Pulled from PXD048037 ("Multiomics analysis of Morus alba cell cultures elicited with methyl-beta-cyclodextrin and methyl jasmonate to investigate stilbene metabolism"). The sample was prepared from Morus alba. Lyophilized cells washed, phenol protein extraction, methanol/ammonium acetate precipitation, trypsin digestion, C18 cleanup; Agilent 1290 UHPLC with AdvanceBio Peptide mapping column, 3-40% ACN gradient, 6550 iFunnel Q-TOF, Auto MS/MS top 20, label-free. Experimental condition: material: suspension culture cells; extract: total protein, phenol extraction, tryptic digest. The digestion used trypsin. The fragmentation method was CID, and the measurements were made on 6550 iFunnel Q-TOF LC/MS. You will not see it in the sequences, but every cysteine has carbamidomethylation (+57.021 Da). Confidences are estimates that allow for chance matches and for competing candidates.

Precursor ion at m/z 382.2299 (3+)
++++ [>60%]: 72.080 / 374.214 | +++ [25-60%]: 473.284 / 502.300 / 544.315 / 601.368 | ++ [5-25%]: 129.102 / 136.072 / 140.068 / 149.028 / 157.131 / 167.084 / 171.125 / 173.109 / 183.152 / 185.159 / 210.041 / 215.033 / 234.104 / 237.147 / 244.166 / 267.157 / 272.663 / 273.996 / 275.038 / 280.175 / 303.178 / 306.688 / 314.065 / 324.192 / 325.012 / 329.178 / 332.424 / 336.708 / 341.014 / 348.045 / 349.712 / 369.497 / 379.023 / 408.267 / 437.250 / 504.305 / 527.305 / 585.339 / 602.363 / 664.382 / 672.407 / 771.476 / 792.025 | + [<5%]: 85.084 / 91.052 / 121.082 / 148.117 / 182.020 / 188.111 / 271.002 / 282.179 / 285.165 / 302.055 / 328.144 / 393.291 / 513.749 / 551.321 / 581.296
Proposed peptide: KPLYVAVAQR
Assignment confidence: 90%
Other candidates: none
Elemental formula: C53H89N15O13 | Mass error: -7.5 ppm | Intensity explained: 52% | Bonds covered: 5 of 9 | Protein: Polyadenylate-binding protein (L484_002728, W9QI86) | Protein positions: 374-383 | Precursor neutral mass: 1143.668 Da | Order not shown by the fragments: K1-Y4, Q9-R10
Annotated peaks: imm. V 72.080; y4²⁺ 237.147; y5²⁺ 272.663; y2-H2O 285.165; y2 303.178; b6²⁺ 336.708; y3 374.214; y4 473.284; b4 502.300; y5 544.315; b5 601.368; b6 672.407; b7 771.476